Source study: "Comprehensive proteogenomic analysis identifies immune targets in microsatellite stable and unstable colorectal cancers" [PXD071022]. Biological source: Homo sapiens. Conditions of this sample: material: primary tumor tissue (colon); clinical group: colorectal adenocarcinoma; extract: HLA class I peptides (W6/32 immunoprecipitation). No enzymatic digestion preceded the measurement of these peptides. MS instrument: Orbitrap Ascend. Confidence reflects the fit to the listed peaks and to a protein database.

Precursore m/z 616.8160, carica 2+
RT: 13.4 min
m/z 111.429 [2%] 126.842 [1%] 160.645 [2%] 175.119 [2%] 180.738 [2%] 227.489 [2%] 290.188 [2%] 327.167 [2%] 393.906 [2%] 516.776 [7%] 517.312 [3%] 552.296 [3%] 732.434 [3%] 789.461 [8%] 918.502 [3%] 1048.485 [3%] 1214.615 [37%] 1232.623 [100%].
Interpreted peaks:
- y1 +R, 175.119
- y4 +TLQ, 517.312
- y6 +SK, 732.434
- y7 +G, 789.461
- y8 +E, 918.502
- y9(2+) +N, 516.776
- y10(2+) +A, 552.296
- precursor, 1232.623
Hits:
- EANEGSKTLQR (secure)
Formula: C49H85N17O20; Calculated monoisotopic mass: 1231.6157 Da; Mass error: +1.4 ppm; Share of listed intensity explained: 71%; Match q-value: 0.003; Taxon: Homo sapiens; Observed mass: 1231.617 Da